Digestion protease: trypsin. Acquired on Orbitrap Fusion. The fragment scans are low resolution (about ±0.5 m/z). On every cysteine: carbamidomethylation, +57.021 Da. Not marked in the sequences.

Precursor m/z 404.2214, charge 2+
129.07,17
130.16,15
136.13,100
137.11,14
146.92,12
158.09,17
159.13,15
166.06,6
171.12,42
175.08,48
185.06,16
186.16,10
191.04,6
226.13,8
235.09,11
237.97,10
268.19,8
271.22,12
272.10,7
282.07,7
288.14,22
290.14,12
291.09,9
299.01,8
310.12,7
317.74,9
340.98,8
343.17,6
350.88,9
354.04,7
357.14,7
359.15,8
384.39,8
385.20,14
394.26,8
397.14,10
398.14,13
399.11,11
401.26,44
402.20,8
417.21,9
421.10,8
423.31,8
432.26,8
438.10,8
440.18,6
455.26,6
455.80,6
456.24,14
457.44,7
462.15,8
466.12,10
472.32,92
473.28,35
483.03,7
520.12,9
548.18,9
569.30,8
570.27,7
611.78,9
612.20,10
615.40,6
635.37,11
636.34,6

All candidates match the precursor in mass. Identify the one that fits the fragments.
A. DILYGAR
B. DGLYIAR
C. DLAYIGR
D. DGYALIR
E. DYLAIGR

Option D.

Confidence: 0.99
Explained peaks: {"y1": 175.08, "y2": 288.14, "y3": 401.26, "y4": 472.32, "y5": 635.37, "b5": 520.12, "y1-NH3": 158.09, "y4-NH3": 455.26, "b6-H2O": 615.40, "immonium Y": 136.13, "y3 iso1": 402.20, "y4 iso1": 473.28}